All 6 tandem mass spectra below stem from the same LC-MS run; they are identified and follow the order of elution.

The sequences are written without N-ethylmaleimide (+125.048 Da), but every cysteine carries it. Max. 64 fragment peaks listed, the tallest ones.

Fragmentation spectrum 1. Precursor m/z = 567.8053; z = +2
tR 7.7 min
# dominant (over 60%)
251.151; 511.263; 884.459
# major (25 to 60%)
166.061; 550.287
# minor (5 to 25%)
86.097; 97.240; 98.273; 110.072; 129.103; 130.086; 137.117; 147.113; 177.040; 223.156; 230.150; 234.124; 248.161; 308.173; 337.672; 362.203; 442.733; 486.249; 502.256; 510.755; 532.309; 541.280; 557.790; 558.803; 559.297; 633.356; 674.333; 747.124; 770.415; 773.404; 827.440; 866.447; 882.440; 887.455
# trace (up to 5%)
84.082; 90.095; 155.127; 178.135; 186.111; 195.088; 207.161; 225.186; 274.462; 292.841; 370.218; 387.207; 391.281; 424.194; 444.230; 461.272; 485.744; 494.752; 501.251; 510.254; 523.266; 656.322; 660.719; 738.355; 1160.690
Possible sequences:
#1 LHGGHTAVNTK (high, 99%)
What each peak is:
84.082  imm. K-NH3
86.097  imm. L/I
110.072  imm. H
129.103  y1-H2O
130.086  y1-NH3
147.113  y1
195.088  internal HG
223.156  a2
230.150  y2-H2O
248.161  y2
251.151  b2
308.173  b3
337.672  b7++
362.203  y3
387.207  b8++
442.733  y9++
444.230  b9++
461.272  y4
485.744  b10-H2O++
494.752  b10++
502.256  b5
511.263  y10++
532.309  y5
558.803  precursor-H2O++
559.297  precursor-NH3++
633.356  y6
656.322  b7-H2O
674.333  b7
770.415  y7
773.404  b8
827.440  y8
866.447  y9-H2O
884.459  y9
887.455  b9

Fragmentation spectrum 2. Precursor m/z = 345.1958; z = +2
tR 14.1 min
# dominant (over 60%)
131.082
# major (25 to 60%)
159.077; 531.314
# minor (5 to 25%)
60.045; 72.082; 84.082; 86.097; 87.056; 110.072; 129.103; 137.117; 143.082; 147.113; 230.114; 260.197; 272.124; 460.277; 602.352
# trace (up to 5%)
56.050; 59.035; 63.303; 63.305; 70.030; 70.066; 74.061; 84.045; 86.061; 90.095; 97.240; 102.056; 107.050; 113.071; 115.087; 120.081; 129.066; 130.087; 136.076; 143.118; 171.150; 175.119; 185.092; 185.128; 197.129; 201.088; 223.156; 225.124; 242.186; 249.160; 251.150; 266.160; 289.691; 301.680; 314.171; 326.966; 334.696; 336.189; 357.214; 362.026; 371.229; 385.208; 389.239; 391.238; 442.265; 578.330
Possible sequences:
#1 SAAAELK (high, 99%)
What each peak is:
60.045  a1
84.045  imm. E-H2O
84.082  imm. K-NH3
86.097  imm. L/I
102.056  imm. E
115.087  internal AA-CO
129.103  y1-H2O
130.087  y1-NH3
131.082  a2
143.082  internal AA
147.113  y1
159.077  b2
201.088  internal AE
230.114  b3
242.186  y2-H2O
260.197  y2
266.160  y5++
272.124  internal AAE
301.680  y6++
314.171  internal AEL
336.189  precursor-H2O++
371.229  y3-H2O
385.208  internal AAEL
389.239  y3
442.265  y4-H2O
460.277  y4
531.314  y5
602.352  y6

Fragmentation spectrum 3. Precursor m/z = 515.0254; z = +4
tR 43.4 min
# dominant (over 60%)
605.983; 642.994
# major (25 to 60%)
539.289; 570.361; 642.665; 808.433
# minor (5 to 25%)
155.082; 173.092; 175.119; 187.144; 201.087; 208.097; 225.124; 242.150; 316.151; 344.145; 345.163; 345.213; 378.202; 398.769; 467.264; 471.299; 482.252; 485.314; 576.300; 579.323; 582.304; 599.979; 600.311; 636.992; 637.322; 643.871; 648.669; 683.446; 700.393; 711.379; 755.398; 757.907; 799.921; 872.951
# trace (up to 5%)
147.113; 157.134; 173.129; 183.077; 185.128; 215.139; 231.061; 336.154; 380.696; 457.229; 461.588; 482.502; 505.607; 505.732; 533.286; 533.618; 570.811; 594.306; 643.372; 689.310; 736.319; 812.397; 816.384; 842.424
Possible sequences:
#1 LQAETDNKQTNLEQLRR (high, 99%)
What each peak is:
173.092  internal AE-CO
175.119  y1
183.077  internal AE-H2O
201.087  internal AE
225.124  b2-NH3
242.150  b2
467.264  y11+++
505.607  y12+++
539.289  y13+++
570.811  y9-NH3++
579.323  y9++
582.304  y14+++
605.983  y15+++
643.372  y10++
643.871  y10++ isotope
648.669  y16+++
700.393  y11++
757.907  y12++
799.921  y13-NH3++
808.433  y13++
872.951  y14++
Another precursor seems to contribute: DDLLPKPTK (2+), giving y1 147.113, b2 231.061, b3 344.145, y3 345.213, b4 457.229, y5 570.361, y6 683.446

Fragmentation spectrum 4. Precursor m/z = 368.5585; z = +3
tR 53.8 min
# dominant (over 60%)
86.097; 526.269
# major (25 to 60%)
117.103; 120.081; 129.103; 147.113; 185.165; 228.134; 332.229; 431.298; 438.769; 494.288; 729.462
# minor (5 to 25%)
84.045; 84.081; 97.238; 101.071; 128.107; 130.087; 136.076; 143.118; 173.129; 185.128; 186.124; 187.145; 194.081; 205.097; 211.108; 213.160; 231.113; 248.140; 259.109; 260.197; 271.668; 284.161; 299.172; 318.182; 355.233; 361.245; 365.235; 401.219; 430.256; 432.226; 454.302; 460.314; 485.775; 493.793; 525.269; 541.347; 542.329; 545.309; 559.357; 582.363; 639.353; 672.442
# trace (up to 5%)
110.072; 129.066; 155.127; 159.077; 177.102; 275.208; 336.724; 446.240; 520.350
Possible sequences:
#1 VQFGLQVGKK (high, 99%)
What each peak is:
84.045  imm. Q-NH3
84.081  imm. K-NH3
86.097  imm. L/I
101.071  imm. Q
120.081  imm. F
129.103  y1-H2O
130.087  y1-NH3
147.113  y1
177.102  internal FG-CO
186.124  internal GK
205.097  internal FG
211.108  b2-NH3
228.134  b2
271.668  y5-NH3++
275.208  y2
299.172  internal GLQ
318.182  internal FGL
332.229  y3
336.724  y6++
365.235  y7++
430.256  y8-NH3++
431.298  y4
432.226  b4
438.769  y8++
446.240  internal QFGL
494.288  y9-NH3++
542.329  y5-NH3
545.309  b5
559.357  y5
672.442  y6
729.462  y7

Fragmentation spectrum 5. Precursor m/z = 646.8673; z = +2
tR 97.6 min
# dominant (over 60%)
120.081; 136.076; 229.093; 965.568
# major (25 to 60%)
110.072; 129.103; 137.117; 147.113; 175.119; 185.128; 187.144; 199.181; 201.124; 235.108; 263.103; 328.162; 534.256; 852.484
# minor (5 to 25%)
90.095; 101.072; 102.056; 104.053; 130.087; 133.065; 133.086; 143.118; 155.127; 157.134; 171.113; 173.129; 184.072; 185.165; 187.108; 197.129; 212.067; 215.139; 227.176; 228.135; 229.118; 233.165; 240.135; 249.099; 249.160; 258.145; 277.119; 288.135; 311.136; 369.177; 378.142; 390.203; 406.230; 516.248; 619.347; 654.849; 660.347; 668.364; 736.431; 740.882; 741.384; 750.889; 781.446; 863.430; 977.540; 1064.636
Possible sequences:
#1 NNVLALYVTSAK (high, 99%)
What each peak is:
129.103  y1-H2O
130.087  y1-NH3
136.076  imm. Y
147.113  y1
201.124  y2-NH3
212.067  b2-NH3
229.093  b2
311.136  b3-NH3
328.162  b3
406.230  y4
668.364  y6
781.446  y7
852.484  y8
965.568  y9
1064.636  y10

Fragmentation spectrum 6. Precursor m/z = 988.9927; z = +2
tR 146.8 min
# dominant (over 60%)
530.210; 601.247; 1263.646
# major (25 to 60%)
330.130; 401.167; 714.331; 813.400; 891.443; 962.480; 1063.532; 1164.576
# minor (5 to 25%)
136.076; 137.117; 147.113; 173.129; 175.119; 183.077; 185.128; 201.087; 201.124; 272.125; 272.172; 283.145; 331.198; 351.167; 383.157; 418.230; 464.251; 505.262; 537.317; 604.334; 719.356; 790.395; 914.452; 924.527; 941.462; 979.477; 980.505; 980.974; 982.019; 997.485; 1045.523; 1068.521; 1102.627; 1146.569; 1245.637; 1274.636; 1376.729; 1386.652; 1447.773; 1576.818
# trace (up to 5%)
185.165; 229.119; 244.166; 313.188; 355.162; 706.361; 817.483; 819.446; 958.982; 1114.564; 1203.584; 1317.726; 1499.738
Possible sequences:
#1 (+42.01)-SAEAEAIVTTATADVSSPSK (high, 99%)
What each peak is:
147.113  y1
173.129  internal VT-CO
183.077  b2-H2O
185.128  internal AI
201.087  b2
201.124  internal VT
272.125  internal AEA
313.188  y3-H2O
330.130  b3
331.198  y3
383.157  b4-H2O
401.167  b4
418.230  y4
505.262  y5
530.210  b5
601.247  b6
604.334  y6
714.331  b7
719.356  y7
790.395  y8
813.400  b8
891.443  y9
914.452  b9
962.480  y10
997.485  b10-H2O
1045.523  y11-H2O
1063.532  y11
1068.521  b11-H2O
1146.569  y12-H2O
1164.576  y12
1245.637  y13-H2O
1263.646  y13
1376.729  y14
1447.773  y15
1576.818  y16

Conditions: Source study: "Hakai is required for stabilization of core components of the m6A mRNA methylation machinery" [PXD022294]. Source organism: Drosophila melanogaster. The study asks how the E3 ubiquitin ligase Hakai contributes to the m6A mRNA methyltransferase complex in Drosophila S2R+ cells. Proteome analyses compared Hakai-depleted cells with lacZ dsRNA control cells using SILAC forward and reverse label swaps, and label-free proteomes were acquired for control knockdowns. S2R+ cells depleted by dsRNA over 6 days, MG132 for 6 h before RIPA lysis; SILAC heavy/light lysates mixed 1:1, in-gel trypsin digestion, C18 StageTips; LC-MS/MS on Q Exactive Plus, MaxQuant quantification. Proteins were subjected to digestion with trypsin. Fragmentation: HCD; instrument: Q Exactive Plus.